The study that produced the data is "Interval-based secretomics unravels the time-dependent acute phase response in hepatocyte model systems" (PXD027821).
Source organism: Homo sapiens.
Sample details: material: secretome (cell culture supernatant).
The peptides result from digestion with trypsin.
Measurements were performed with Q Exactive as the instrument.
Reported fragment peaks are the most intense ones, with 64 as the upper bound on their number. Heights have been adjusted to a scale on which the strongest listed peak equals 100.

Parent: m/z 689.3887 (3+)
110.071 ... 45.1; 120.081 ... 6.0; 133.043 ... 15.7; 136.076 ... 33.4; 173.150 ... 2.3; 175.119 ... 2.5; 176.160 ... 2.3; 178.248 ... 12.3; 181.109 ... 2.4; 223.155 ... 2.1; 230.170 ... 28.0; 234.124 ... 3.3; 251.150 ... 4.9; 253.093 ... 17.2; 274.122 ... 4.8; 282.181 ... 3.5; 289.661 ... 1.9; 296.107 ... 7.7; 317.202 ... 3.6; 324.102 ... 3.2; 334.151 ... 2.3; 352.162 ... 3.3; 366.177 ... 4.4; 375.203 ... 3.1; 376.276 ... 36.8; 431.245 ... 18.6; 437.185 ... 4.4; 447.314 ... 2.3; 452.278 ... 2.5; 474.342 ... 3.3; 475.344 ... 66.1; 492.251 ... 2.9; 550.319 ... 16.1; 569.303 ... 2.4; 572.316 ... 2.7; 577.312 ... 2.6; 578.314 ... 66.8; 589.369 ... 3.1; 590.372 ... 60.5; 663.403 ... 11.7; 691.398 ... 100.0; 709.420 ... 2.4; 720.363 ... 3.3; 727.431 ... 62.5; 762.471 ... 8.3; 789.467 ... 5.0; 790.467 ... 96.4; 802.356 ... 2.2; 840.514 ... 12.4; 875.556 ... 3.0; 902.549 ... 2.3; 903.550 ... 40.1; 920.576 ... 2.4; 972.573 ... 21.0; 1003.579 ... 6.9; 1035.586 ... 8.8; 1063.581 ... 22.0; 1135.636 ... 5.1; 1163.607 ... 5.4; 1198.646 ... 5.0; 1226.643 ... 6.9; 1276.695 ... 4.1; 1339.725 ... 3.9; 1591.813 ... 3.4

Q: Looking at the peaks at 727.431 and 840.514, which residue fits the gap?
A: The two peaks differ by 113.083; this matches leucine or isoleucine (L/I), residue mass 113.084.

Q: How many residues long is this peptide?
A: 13 residues in total.

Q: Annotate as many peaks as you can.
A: 110.071: imm. H; 120.081: imm. F; 133.043: imm. C(cam); 136.076: imm. Y; 223.155: LH-CO internal; 230.170: whole tag; 251.150: LH internal; 253.093: HD internal; 274.122: LC(cam) internal; 296.107: C(cam)Y-CO internal; 317.202: b1+; 324.102: C(cam)Y internal; 352.162: HDV internal; 366.177: LHD internal; 375.203: NFL internal; 376.276: y1+; 431.245: b2+; 437.185: LC(cam)Y internal; 475.344: y2+; 550.319: a3+; 578.314: b3+; 590.372: y3+; 663.403: a4+; 691.398: b4+; 709.420: y4-H2O+; 727.431: y4+; 762.471: a5+; 790.467: b5+; 840.514: y5+; 875.556: a6+; 903.550: b6+; 1003.579: y6+; 1035.586: a7+; 1063.581: b7+; 1163.607: y7+; 1198.646: a8+; 1226.643: b8+; 1276.695: y8+; 1339.725: b9+; 1591.813: b11+

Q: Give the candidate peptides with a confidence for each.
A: (tmt)-SNFLVLC(cam)YLHDVK(tmt) (almost certain)

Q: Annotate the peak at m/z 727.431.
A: The m/z 727.431 peak is y4+, meaning the last 4 residues (HDVK), charge 1+.